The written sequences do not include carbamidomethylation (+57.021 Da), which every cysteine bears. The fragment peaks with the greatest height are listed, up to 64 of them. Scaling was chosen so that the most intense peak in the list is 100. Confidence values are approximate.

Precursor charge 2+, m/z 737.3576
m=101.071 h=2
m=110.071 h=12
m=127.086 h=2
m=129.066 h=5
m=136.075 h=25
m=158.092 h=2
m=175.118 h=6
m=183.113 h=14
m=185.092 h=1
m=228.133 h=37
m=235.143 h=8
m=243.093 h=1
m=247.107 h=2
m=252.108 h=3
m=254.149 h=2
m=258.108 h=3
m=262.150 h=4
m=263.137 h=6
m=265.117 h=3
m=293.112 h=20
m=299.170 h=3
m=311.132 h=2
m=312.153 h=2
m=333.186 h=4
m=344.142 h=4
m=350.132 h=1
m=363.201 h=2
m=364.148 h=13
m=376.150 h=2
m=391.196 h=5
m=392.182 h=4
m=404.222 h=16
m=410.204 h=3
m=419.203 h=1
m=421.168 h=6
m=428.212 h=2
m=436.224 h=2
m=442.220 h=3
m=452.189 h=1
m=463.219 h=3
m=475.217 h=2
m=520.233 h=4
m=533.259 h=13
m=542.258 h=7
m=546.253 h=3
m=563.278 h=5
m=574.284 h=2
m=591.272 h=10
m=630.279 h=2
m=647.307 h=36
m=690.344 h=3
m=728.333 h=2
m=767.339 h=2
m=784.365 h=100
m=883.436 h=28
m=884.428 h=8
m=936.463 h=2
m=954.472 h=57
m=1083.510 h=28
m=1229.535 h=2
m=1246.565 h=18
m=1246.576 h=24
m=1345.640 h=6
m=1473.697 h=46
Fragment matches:
m/z 175.118: y1 +R
m/z 262.150: y2 +S
m/z 333.186: y3 +A
m/z 404.222: y4 +A
m/z 533.259: y5 +E
m/z 647.307: y6 +N
m/z 784.365: y7 +H
m/z 883.436: y8 +V
m/z 442.220: y8(2+)
m/z 954.472: y9 +A
m/z 1083.510: y10 +E
m/z 542.258: y10(2+)
m/z 1246.576: y11 +Y
m/z 1345.640: y12 +V
m/z 129.066: b2 +GA
m/z 228.133: b3 +V
m/z 391.196: b4 +Y
m/z 520.233: b5 +E
m/z 591.272: b6 +A
m/z 690.344: b7 +V
m/z 158.092: y1-NH3
m/z 630.279: y6-NH3
m/z 767.339: y7-NH3
m/z 936.463: y9-H2O
m/z 1229.535: y11-NH3
m/z 101.071: a2
m/z 363.201: a4
m/z 563.278: a6
m/z 1473.697: p
m/z 235.143: int(VY-CO)
m/z 252.108: int(HN)
m/z 263.137: int(VY)
m/z 265.117: int(YE-CO)
m/z 293.112: int(YE)
m/z 364.148: int(YEA)
m/z 392.182: int(VYE)
m/z 452.189: int(HNEA)
m/z 463.219: int(AVYE)
m/z 110.071: H immonium
m/z 136.075: Y immonium
Possible identities:
* GAVYEAVHNEAASR (almost certain)
Formula: C62H96N20O22
Calculated mass: 1472.7008 Da
Matched intensity: 86%
Backbone bonds with an ion: 12 of 13

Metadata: The peptides result from digestion with trypsin. MS used: Q Exactive. Where isotope peaks gave a fragment's charge, it was converted to its singly charged m/z.